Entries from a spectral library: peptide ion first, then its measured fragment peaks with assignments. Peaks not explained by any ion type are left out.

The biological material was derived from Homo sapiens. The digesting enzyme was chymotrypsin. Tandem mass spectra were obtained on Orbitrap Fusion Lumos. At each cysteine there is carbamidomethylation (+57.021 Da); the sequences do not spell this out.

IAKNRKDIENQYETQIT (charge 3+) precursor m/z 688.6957
m/z=101.071, I=12 <Imm-Q>
m/z=102.055, I=6 <y1-H2O>
m/z=120.066, I=23 <y1>
m/z=136.076, I=11 <Imm-Y>
m/z=212.102, I=4 <int TQ-H2O>
m/z=215.139, I=3 <y2-H2O>
m/z=230.114, I=12 <int TQ>
m/z=233.150, I=18 <y2>
m/z=242.150, I=4 <int QI>
m/z=343.198, I=3 <y3-H2O>
m/z=410.240, I=4 <b4-NH3>
m/z=591.833, I=5 <b10^2>
m/z=647.352, I=6 <b11-NH3^2>
m/z=655.865, I=28 <b11^2>
m/z=683.027, I=5 <prec-NH3^3>
m/z=728.879, I=5 <b12-NH3^2>
m/z=737.395, I=25 <b12^2>
m/z=792.913, I=3 <b13-H2O^2>
m/z=793.409, I=9 <b13-NH3^2>
m/z=801.917, I=41 <b13^2>
m/z=826.488, I=5 <b7>
m/z=843.437, I=28 <b14-H2O^2>
m/z=852.442, I=28 <b14^2>
m/z=907.464, I=18 <b15-H2O^2>
m/z=907.963, I=27 <b15-NH3^2>
m/z=916.470, I=100 <b15^2>
m/z=939.569, I=4 <b8>
m/z=973.017, I=8 <b16^2>
m/z=1068.619, I=6 <b9>
Chance of being right: 99%

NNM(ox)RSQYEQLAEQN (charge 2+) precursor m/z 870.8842
m/z=101.072, I=31 <Imm-Q>
m/z=133.061, I=53 <y1>
m/z=136.076, I=13 <Imm-Y>
m/z=173.092, I=12 <int AE-CO>
m/z=201.088, I=41 <int AE>
m/z=240.098, I=46 <int EQ-H2O>
m/z=243.109, I=100 <y2-H2O>
m/z=244.092, I=67 <y2-NH3>
m/z=258.109, I=42 <int EQ>
m/z=261.121, I=71 <y2>
m/z=314.172, I=9 <int LAE>
m/z=329.147, I=28 <int AEQ>
m/z=372.152, I=21 <y3-H2O>
m/z=373.138, I=21 <y3-NH3>
m/z=390.158, I=10 <y3>
m/z=421.172, I=12 <int QYE>
m/z=444.172, I=18 <y4-NH3>
m/z=461.200, I=9 <y4>
m/z=520.217, I=23 <b8^2>
m/z=575.243, I=9 <b9-H2O^2>
m/z=575.737, I=21 <b9-NH3^2>
m/z=584.247, I=59 <b9^2>
m/z=632.277, I=15 <b10-NH3^2>
m/z=640.791, I=22 <b10^2>
m/z=747.317, I=32 <b6>
m/z=846.388, I=13 <b7-CH4SO>
m/z=975.425, I=23 <b8-CH4SO>
m/z=1039.428, I=45 <b8>
m/z=1103.485, I=28 <b9-CH4SO>
m/z=1167.490, I=54 <b9>
m/z=1216.568, I=24 <b10-CH4SO>
m/z=1252.577, I=26 <a10>
m/z=1280.568, I=43 <b10>
m/z=1287.614, I=33 <b11-CH4SO>
m/z=1351.609, I=41 <b11>
m/z=1480.650, I=37 <b12>
m/z=1481.644, I=43 <b12+i>
Chance of being right: 99%

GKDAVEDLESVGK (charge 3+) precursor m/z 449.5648
m/z=102.055, I=42 <Imm-E>
m/z=129.103, I=50 <y1-H2O>
m/z=130.086, I=6 <y1-NH3>
m/z=147.113, I=15 <y1>
m/z=169.097, I=6 <b2-NH3>
m/z=186.124, I=34 <b2>
m/z=187.072, I=10 <int DA>
m/z=187.108, I=10 <y2-NH3>
m/z=199.072, I=8 <int ES-H2O>
m/z=201.124, I=32 <int VE-CO>
m/z=204.135, I=91 <y2>
m/z=217.082, I=7 <int ES>
m/z=227.066, I=16 <int ED-H2O>
m/z=229.119, I=16 <int VE>
m/z=243.134, I=9 <int LE>
m/z=245.078, I=10 <int ED>
m/z=283.140, I=10 <b3-H2O>
m/z=286.140, I=12 <int DAV>
m/z=301.151, I=19 <b3>
m/z=303.203, I=30 <y3>
m/z=358.162, I=7 <int EDL>
m/z=372.187, I=32 <b4>
m/z=390.235, I=89 <y4>
m/z=414.234, I=6 <int KDAV>
m/z=415.184, I=5 <int DAVE>
m/z=443.263, I=16 <a5>
m/z=453.246, I=7 <b5-H2O>
m/z=471.257, I=39 <b5>
m/z=501.270, I=34 <y5-H2O>
m/z=519.278, I=100 <y5>
m/z=600.300, I=10 <b6>
m/z=632.363, I=28 <y6>
m/z=697.321, I=11 <b7-H2O>
m/z=715.327, I=59 <b7>
m/z=729.372, I=6 <y7-H2O>
m/z=747.388, I=40 <y7>
m/z=828.410, I=10 <b8>
m/z=858.421, I=8 <y8-H2O>
m/z=876.432, I=11 <y8>
Chance of being right: 99%

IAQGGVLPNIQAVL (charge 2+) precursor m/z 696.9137
m/z=101.071, I=34 <Imm-Q>
m/z=132.102, I=8 <y1>
m/z=157.134, I=8 <a2>
m/z=185.129, I=16 <b2>
m/z=214.119, I=11 <int GGV>
m/z=231.171, I=38 <y2>
m/z=299.172, I=17 <int QAV>
m/z=313.188, I=32 <b3>
m/z=325.189, I=40 <int LPN>
m/z=327.204, I=21 <int GGVL>
m/z=342.177, I=8 <int QGGV>
m/z=453.246, I=64 <int PNIQ>
m/z=498.305, I=20 <a6>
m/z=509.271, I=17 <b6-NH3>
m/z=524.284, I=62 <int PNIQA>
m/z=526.299, I=72 <b6>
m/z=611.389, I=18 <a7>
m/z=621.375, I=9 <b7-H2O>
m/z=622.360, I=16 <b7-NH3>
m/z=623.354, I=26 <int PNIQAV>
m/z=639.384, I=68 <b7>
m/z=736.437, I=13 <b8>
m/z=737.419, I=7 <y7-NH3>
m/z=754.448, I=17 <y7>
m/z=833.455, I=12 <b9-NH3>
m/z=850.480, I=100 <b9>
m/z=963.565, I=37 <b10>
m/z=1091.622, I=10 <b11>
m/z=1162.661, I=22 <b12>
Chance of being right: 99%